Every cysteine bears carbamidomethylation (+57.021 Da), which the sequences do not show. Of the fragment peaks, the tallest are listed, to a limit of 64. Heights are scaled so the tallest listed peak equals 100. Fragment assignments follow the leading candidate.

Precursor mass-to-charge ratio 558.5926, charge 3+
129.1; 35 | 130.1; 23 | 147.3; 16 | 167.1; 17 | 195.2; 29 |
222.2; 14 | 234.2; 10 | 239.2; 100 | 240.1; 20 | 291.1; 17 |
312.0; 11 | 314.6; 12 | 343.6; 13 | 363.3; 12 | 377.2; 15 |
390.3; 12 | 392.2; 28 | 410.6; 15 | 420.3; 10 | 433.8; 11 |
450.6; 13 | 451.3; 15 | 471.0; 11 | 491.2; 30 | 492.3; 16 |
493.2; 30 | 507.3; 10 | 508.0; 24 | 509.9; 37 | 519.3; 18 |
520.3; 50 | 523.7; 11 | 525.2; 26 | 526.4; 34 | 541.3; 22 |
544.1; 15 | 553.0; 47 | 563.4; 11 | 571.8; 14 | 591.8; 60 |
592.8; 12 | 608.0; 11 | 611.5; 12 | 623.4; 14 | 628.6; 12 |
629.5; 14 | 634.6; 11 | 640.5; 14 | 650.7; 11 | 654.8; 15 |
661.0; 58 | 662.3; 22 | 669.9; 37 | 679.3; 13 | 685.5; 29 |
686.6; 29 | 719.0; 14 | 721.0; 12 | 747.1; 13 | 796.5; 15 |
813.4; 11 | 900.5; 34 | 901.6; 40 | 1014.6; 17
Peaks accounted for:
147.3 y1 +K
234.2 y2 +S
291.1 y3 +G
392.2 y4 +T
491.2 y5 +V
628.6 y6 +H
685.5 y7 +G
813.4 y8 +Q
900.5 y9 +S
507.3 y10++ +L
591.8 y12++ +PA
525.2 y15+++ +HSS(ph)
239.2 b2 +TH
493.2 b4 +SS(ph)
523.7 b10++
721.0 b14++
509.9 b15+++ +S
129.1 y1-H2O
563.4 b6-H3PO4
526.4 p-H3PO4+++
553.0 p-H2O+++
Top hit: THSS(ph)PALSQGHVTGSK 0.55; alternatively THS(ph)SPALSQGHVTGSK 0.40
Too few site-determining ions to place the modification firmly.
Protein's organism: Homo sapiens
Neutral mass: 1672.756 Da

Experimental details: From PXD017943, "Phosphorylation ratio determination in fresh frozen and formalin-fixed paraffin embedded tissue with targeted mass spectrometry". The sample was sourced from Homo sapiens. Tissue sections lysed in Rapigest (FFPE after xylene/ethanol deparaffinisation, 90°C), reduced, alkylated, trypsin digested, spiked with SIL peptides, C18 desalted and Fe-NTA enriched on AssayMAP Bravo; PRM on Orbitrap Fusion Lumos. Conditions of this sample: material: fresh frozen brain tissue; clinical group: glioblastoma multiforme. Spectra were acquired on Orbitrap Fusion Lumos. Fragment tolerance: 0.5 m/z.